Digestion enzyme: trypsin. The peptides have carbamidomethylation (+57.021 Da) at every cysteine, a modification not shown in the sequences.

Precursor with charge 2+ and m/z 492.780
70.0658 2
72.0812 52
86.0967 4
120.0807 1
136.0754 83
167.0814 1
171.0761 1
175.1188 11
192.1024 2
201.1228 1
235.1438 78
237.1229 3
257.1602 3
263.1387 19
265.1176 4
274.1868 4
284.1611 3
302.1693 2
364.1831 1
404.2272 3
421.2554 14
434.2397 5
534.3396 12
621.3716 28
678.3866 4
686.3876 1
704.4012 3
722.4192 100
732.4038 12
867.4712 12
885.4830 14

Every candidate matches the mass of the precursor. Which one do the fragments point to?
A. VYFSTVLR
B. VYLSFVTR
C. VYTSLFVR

C fits best. b and y ions matched: 4 for A, 4 for B and 9 for C.

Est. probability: 0.99
Assignments: immonium V 72.08; immonium L/I 86.10; immonium F 120.08; immonium Y 136.08; y1 175.12; internal-SL 201.12; a2 235.14; internal-YT-CO 237.12; y2-NH3 257.16; b2 263.14; internal-YT 265.12; y2 274.19; internal-TSL-H2O 284.16; internal-TSL 302.17; b3 364.18; y3-NH3 404.23; y3 421.26; y7-H2O^2 434.24; y4 534.34; y5 621.37; y6 722.42; y7-H2O 867.47; y7 885.48